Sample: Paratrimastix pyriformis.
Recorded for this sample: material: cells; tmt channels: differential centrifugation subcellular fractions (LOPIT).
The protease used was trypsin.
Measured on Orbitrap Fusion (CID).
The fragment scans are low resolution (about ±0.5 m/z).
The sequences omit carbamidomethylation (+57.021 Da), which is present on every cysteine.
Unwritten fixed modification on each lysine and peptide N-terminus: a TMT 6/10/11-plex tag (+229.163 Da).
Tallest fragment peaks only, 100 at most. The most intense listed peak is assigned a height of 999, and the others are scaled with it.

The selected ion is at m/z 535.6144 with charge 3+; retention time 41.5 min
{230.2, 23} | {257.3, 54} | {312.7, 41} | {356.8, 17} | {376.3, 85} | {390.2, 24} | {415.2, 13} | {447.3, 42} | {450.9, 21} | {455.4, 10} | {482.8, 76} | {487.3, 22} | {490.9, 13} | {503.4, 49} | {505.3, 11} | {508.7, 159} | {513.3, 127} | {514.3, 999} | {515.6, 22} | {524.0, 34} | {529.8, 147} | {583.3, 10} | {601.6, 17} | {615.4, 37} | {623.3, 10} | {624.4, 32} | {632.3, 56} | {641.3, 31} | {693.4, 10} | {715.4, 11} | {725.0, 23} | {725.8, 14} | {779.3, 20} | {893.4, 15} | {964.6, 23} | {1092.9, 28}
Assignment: CLEM[+15.9949]NAQHK
Confidence: 99%
Also possible: none found
Elemental formula: C61[13C]8H115N17[15N]2O20S2
Monoisotopic mass: 1603.8216 Da
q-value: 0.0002
From protein: ornithine carbamoyltransferase (PAPYR_676, M4QW99)
Peak annotations:
257.3,y2++
376.3,y1
390.2,b1
447.3,b5++
482.8,b6++
487.3,y6++
503.4,b2
513.3,y2
529.8,p-H2O+++
615.4,b8++
624.4,y3-NH3
632.3,b3
641.3,y3
779.3,b4
893.4,b5
964.6,b6